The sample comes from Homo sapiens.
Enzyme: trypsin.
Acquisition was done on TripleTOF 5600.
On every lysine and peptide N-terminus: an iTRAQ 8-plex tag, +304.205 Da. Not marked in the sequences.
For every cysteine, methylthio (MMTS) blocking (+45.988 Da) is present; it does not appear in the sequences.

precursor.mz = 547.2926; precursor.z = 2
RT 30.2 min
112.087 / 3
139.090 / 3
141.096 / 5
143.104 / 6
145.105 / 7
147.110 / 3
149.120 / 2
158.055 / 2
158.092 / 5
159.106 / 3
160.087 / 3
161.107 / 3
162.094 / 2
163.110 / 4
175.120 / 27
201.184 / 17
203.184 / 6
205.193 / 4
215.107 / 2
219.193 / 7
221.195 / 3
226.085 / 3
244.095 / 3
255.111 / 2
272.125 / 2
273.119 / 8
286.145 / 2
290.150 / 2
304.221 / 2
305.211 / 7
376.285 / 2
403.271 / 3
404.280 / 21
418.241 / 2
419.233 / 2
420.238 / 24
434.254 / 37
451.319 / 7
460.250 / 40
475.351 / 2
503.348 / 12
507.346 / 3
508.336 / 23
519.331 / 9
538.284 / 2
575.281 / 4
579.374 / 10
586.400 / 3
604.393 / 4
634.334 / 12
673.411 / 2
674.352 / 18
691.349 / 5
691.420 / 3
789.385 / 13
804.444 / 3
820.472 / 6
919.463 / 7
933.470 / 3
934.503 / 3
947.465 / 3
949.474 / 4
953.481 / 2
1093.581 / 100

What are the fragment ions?
112.087 -> Imm-R-NH3; 158.092 -> y(1)-NH3; 175.120 -> y(1); 272.125 -> internal-VDG; 273.119 -> y(2)-NH3; 290.150 -> y(2); 305.211 -> intact tag; 420.238 -> b(1); 460.250 -> y(4); 538.284 -> precursor-H2O^2; 575.281 -> y(5); 634.334 -> b(3); 674.352 -> y(6); 691.349 -> b(4); 804.444 -> b(5); 919.463 -> b(6); 1093.581 -> precursor

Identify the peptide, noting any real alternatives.
DVDGLDR
Est. probability: 99%
Close rivals: none close

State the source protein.
Catenin alpha-1 (CTNNA1, P35221), residues 534 to 540.

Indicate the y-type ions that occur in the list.
y1, y2, y4, y5 and y6.